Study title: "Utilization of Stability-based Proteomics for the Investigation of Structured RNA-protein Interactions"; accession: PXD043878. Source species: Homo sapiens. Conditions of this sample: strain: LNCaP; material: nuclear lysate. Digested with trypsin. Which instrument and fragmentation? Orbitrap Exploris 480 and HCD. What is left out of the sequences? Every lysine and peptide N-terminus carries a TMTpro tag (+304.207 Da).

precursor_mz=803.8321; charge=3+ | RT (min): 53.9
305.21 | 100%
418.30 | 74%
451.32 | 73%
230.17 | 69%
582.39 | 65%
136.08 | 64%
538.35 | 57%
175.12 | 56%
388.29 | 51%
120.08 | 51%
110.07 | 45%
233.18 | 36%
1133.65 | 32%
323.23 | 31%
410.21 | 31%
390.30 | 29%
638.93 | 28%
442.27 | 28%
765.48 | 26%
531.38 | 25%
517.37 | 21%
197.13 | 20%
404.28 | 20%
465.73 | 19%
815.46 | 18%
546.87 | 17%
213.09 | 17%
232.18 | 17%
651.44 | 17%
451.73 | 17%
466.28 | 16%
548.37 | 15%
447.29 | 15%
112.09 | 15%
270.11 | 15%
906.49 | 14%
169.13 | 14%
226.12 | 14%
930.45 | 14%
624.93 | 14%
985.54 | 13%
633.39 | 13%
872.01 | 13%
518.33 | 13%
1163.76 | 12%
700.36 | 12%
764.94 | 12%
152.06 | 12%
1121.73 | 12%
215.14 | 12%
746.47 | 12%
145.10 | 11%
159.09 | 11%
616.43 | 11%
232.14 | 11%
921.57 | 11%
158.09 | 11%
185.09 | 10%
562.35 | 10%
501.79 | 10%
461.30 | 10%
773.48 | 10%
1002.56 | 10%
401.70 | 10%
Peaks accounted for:
451.32: y1 +K
538.35: y2 +S
651.44: y3 +I
765.48: y4 +N
921.57: y6 +GV
1133.65: y8 +PD
418.30: b1 +I
531.38: b2 +I
546.87: b4(2+) +KE
1163.76: b5 +A
582.39: b5(2+)
638.93: b6(2+) +L
773.48: b9(2+) +PDG
390.30: a1
270.11: internal PDG
633.39: internal KEA
746.47: internal IKEA
305.21: whole tag
Peptide candidates:
1) IIKEALPDGVNISK (confidence 0.99)
Modifications: only the fixed ones
Formula: C91[13C]21H192N20[15N]6O30
Monoisotopic mass: 2408.4824 Da
Intensity explained: 39%
Bonds covered: 11 of 13
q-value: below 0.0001
Organism: Homo sapiens
Precursor neutral mass: 2408.474 Da
Stretches of unproven order: K3-E4, P7-D8